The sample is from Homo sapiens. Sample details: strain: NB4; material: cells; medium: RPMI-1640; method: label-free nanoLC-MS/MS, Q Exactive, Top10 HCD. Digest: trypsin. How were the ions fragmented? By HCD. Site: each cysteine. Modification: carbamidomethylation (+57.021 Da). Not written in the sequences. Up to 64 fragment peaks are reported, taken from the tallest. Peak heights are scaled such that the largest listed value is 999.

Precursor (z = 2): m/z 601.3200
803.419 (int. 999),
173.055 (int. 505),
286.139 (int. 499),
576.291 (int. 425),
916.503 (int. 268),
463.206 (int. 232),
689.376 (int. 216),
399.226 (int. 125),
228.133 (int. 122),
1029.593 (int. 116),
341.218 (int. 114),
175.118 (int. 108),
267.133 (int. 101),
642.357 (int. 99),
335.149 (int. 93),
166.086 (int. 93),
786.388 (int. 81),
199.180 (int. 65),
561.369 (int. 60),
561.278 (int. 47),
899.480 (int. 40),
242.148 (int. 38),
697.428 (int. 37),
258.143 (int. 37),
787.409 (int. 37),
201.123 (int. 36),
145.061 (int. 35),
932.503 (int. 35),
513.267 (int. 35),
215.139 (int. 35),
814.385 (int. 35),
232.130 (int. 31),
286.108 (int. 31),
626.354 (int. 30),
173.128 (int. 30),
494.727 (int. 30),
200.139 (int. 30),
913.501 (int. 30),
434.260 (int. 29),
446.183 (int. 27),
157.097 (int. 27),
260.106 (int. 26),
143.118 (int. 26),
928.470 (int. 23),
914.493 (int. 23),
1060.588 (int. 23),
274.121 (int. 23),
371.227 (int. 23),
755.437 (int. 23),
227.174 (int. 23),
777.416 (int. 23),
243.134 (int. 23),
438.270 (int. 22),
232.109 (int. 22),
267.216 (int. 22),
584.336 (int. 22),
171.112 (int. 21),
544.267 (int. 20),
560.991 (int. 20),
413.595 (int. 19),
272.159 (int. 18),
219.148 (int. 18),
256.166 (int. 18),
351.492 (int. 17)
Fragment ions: 145.061 (a1) | 173.055 (b1) | 175.118 (y1) | 199.180 (internal LI-CO) | 200.139 (internal IN-CO) | 227.174 (internal LI) | 228.133 (internal IN) | 242.148 (internal IQ) | 258.143 (a2) | 286.139 (b2) | 335.149 (y2) | 341.218 (internal LIN) | 371.227 (a3) | 399.226 (b3) | 446.183 (y3-NH3) | 463.206 (y3) | 513.267 (b4) | 576.291 (y4) | 626.354 (b5) | 689.376 (y5) | 786.388 (y6-NH3) | 803.419 (y6) | 899.480 (y7-NH3) | 916.503 (y7) | 1029.593 (y8)
Best candidate: [Carbamyl]-ELINLIQCR
Match confidence: almost certain
Modifications: carbamylation on the N-terminus
Theoretical neutral mass: 1200.6285 Da
Precursor mass error: -2.5 ppm
Matched intensity: 77%
Cleavages seen: 8 of 8